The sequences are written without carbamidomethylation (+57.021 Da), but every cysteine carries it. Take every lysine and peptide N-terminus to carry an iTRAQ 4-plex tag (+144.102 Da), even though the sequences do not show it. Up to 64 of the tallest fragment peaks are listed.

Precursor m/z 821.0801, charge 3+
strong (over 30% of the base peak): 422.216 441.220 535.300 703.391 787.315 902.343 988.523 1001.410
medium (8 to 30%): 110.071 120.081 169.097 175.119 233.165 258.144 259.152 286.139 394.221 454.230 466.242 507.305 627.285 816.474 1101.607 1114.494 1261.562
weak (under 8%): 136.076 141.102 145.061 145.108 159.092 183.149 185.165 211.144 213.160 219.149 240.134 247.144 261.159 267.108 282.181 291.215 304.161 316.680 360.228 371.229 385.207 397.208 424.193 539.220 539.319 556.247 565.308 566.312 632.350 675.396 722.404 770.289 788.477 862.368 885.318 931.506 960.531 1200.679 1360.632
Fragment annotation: 175.12 [y1], 304.16 [y2], 441.22 [y3], 556.25 [y4], 627.29 [y5], 787.32 [y6], 902.34 [y7], 1001.41 [y8], 1114.49 [y9], 1261.56 [y10], 1360.63 [y11], 259.15 [b1], 422.22 [b2], 535.30 [b3], 632.35 [b4], 703.39 [b5], 816.47 [b6], 931.51 [b7], 988.52 [b8], 1101.61 [b9], 1200.68 [b10], 424.19 [y3-NH3], 539.22 [y4-NH3], 770.29 [y6-NH3], 885.32 [y7-NH3], 394.22 [a2], 507.31 [a3], 675.40 [a5], 788.48 [a6], 960.53 [a8], 141.10 [internal-PA-CO], 169.10 [internal-PA], 183.15 [internal-LP-CO], 185.17 [internal-IV-CO], 211.14 [internal-LP], 213.16 [internal-IV], 219.15 [internal-VF-CO], 233.17 [internal-FL-CO], 247.14 [internal-VF], 261.16 [internal-FL], 267.11 [internal-HE], 282.18 [internal-LPA], 286.14 [internal-IN[Deamidated]G], 360.23 [internal-IVF], 385.21 [internal-N[Deamidated]GIV], 397.21 [internal-PAIN[Deamidated]], 454.23 [internal-PAIN[Deamidated]G], 110.07 [Imm-H], 120.08 [Imm-F], 136.08 [Imm-Y], 145.11 [cleaved tag]
Call: NYLPAIN[Deamidated]GIVFLVDCADHER
Probability correct: 98%
Alternatives: -
Modified residues: deamidation on N7
Formula: C107[13C]3H169N28[15N]O33S
Theoretical neutral mass: 2460.2229 Da
Bond coverage: 19 of 19
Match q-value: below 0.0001
Protein match: Small COPII coat GTPase SAR1B (Sar1b, Q9CQC9)
Protein positions: 88-107
Taxon: Mus musculus
Measured neutral mass: 2460.218 Da
Stretches of unproven order: none

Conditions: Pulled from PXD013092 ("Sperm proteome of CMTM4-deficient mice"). The sample comes from Mus musculus. Experimental condition: material: sperm; itraq mix: Cmtm4 knockout and wild type. Enzyme used for proteolysis: trypsin. Note that the instrument was Q Exactive.